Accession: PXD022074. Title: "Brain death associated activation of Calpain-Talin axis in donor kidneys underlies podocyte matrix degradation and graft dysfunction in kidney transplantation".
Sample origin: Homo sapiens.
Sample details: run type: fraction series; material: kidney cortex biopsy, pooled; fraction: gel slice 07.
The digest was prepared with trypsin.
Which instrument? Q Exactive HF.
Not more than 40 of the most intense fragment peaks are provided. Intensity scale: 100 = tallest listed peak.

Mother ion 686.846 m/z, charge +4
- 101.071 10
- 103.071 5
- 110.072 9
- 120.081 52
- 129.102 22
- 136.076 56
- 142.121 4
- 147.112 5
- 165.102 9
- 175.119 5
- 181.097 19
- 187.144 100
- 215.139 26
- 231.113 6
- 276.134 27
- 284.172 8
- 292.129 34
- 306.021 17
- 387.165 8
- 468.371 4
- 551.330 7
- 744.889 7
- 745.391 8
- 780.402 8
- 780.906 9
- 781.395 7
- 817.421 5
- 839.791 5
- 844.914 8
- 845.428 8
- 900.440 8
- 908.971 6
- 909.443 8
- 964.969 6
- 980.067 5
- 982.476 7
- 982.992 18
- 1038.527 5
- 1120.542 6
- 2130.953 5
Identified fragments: 147.11: y1 +K | 284.17: y2 +H | 551.33: y5 +GPL | 817.42: y7 +HE | 744.89: y13++ | 780.40: y14++ +A | 844.91: y15++ +E | 908.97: y16++ +Q | 982.48: y17++ +F | 215.14: b2 +TL | 781.40: b6 | 129.10: y1-H2O | 900.44: y16-NH3++ | 187.14: a2 | 276.13: internal QF | 292.13: internal YQ | 101.07: Imm-Q | 110.07: Imm-H | 120.08: Imm-F | 136.08: Imm-Y | 745.39: y13++ 13C | 780.91: y14++ 13C
Candidates:
* TLYQFQFQEALC(cam)QAAKHEGPLHK: fairly confident
Modifications: carbamidomethylation on C12 | Formula: C124H186N34O35S | Bonds covered: 10 of 22 | Source protein: Angiotensin-converting enzyme 2 (ACE2, Q9BYF1) | Protein positions: 519-541